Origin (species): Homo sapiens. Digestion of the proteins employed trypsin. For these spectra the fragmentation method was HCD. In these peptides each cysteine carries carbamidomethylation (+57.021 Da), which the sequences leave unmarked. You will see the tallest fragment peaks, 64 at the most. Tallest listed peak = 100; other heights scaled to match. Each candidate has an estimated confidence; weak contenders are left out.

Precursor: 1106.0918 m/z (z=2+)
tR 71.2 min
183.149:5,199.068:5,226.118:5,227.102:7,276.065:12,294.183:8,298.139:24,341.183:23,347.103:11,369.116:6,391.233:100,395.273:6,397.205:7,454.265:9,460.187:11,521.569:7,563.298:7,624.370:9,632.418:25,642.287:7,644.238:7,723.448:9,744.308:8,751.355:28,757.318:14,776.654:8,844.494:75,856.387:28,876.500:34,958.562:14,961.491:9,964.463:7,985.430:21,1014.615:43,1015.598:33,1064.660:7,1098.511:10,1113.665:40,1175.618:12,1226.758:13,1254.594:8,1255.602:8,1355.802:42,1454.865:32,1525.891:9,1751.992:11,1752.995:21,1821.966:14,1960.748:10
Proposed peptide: IACDPEAVEIVGIPDKIPFK
Reliability: 0.99
Modifications: only the fixed ones
Calculated monoisotopic mass: 2210.1657 Da
Precursor error: +1.5 ppm
Explained intensity: 69%
Bonds covered: 11 of 19
Explained peaks:
- int. PE, 227.10
- int. CD, 276.07
- y2, 294.18
- int. PEA, 298.14
- int. PDK, 341.18
- int. ACD, 347.10
- y3, 391.23
- int. PEAV, 397.21
- int. IPDK, 454.27
- b4, 460.19
- y5, 632.42
- b7, 757.32
- y7, 844.49
- b8, 856.39
- y16++, 876.50
- b9, 985.43
- b10, 1098.51
- y10, 1113.67
- y11, 1226.76
- b12, 1254.59
- b12 isotope, 1255.60
- y12, 1355.80
- y13, 1454.87
- y14, 1525.89
- y16, 1751.99
- y16 isotope, 1753.00